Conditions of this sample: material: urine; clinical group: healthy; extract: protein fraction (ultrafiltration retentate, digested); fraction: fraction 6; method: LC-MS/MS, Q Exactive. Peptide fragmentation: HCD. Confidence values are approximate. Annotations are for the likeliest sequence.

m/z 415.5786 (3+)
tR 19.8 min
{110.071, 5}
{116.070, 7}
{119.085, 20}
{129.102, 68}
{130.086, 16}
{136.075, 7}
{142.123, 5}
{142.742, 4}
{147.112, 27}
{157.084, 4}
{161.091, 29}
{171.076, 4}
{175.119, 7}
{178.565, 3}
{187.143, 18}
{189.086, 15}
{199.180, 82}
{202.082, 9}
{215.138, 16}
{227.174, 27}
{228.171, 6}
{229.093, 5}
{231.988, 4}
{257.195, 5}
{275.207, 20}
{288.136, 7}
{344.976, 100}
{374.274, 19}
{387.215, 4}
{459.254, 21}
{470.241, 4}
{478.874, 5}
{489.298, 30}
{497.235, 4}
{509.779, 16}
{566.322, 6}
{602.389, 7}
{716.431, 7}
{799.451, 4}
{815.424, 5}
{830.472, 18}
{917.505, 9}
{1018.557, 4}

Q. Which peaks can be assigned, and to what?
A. 147.112 [y1 +K]; 275.207 [y2 +K]; 374.274 [y3 +V]; 489.298 [y4 +D]; 602.389 [y5 +I]; 716.431 [y6 +N]; 830.472 [y7 +N]; 917.505 [y8 +S]; 459.254 [y8^2]; 1018.557 [y9 +T]; 509.779 [y9^2]; 566.322 [y10^2 +L]; 227.174 [b2 +IL]; 129.102 [y1-18]; 130.086 [y1-17]; 257.195 [y2-18]; 199.180 [a2]; 161.091 [internal TS-28]; 171.076 [internal TS-18]; 187.143 [internal LT-28]; 189.086 [internal TS]; 202.082 [internal SN]; 215.138 [internal LT]; 228.171 [internal VK]; 229.093 [internal NN]

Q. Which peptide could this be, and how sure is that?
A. ILTSNNIDVKK
Certainty: almost certain
Other possibilities: none found

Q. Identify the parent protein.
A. Apolipoprotein D (APOD, P05090), residues 166 to 176.

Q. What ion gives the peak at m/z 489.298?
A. m/z 489.298 corresponds to y4, i.e. the last 4 residues (DVKK), charge 1+.

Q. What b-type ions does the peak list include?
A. b2.

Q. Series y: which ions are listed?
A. y1, y2, y3, y4, y5, y6, y7, y8, y9 and y10.